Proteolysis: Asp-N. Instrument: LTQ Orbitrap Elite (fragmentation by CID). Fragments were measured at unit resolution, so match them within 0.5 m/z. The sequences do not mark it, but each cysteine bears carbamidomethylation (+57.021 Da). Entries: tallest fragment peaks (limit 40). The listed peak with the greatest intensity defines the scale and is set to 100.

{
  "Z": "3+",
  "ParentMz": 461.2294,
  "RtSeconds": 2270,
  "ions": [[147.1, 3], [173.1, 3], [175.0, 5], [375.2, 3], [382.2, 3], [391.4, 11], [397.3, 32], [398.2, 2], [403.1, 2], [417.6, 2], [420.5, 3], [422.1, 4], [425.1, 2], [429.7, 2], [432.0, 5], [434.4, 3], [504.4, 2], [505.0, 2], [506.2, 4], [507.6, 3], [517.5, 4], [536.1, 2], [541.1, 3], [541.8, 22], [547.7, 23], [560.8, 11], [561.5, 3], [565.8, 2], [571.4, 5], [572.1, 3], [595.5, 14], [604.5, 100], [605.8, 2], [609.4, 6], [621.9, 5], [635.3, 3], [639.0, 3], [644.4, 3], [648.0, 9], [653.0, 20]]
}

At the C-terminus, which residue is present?
Arginine (R).

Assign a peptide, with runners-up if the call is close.
SSSSNGVKEMTVR
Confidence in the match: secure
Lower-ranked matches: none

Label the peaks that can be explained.
| m/z | ion |
|---|---|
| 375.2 | y_3 |
| 382.2 | y_6^2 |
| 397.3 | y_11-H2O^3 |
| 506.2 | y_4 |
| 560.8 | y_10^2 |
| 595.5 | b_12-H2O^2 or y_11-H2O^2 |
| 604.5 | y_11^2 or b_12^2 |
| 635.3 | y_5 |
| 648.0 | y_12^2 |

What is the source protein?
Pyruvate dehydrogenase E1 component subunit beta, mitochondrial (pdb1, Q09171), residues 29 to 41.

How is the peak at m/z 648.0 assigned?
m/z 648.0 is due to y_12^2, that is, the last 12 residues (SSSNGVKEMTVR), charge 2+.